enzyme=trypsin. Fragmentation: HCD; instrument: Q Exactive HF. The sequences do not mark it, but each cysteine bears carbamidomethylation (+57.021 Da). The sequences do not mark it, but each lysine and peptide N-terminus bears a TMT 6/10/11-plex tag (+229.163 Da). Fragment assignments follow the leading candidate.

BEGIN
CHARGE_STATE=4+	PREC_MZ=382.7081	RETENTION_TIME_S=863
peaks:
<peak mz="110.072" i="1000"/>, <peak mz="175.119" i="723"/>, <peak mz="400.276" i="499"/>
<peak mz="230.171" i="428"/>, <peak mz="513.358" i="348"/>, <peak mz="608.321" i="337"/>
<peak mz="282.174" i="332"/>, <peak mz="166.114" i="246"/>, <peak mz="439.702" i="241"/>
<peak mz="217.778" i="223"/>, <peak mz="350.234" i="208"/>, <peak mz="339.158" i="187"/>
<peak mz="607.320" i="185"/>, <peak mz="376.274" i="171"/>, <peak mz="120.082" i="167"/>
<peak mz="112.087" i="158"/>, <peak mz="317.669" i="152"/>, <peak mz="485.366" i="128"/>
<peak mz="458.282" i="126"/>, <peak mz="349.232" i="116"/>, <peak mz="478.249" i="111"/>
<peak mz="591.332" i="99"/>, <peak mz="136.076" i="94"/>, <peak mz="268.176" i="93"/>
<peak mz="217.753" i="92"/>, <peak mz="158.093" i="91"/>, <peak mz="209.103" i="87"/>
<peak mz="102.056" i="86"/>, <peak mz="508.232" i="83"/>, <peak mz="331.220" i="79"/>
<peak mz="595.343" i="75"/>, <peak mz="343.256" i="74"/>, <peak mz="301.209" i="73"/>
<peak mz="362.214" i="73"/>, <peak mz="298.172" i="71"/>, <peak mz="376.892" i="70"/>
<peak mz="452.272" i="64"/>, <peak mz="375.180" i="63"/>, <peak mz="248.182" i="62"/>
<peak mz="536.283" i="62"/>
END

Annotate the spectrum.
175.119 y1
331.220 y2
166.114 y2²⁺
317.669 y5²⁺
375.180 y6²⁺
439.702 y7²⁺
508.232 y8²⁺
339.158 y8³⁺
343.256 b1
400.276 b2
513.358 b3
158.093 y1-NH3
485.366 a3
102.056 immonium E
110.072 immonium H
112.087 immonium R-NH3
230.171 tag ion

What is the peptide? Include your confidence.
LGIHEDSTN(deam)RR
Reliability: 0.98

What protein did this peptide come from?
Heat shock protein HSP 90-beta (Hsp90ab1, P34058), residues 439 to 449; the same sequence is also encoded elsewhere (other genes: 1).

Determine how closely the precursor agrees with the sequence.
With a calculated m/z of 382.7074, the error comes to +1.9 ppm.

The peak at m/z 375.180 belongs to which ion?
What appears at m/z 375.180 is y6²⁺, namely the last 6 residues (DSTNRR), charge 2+.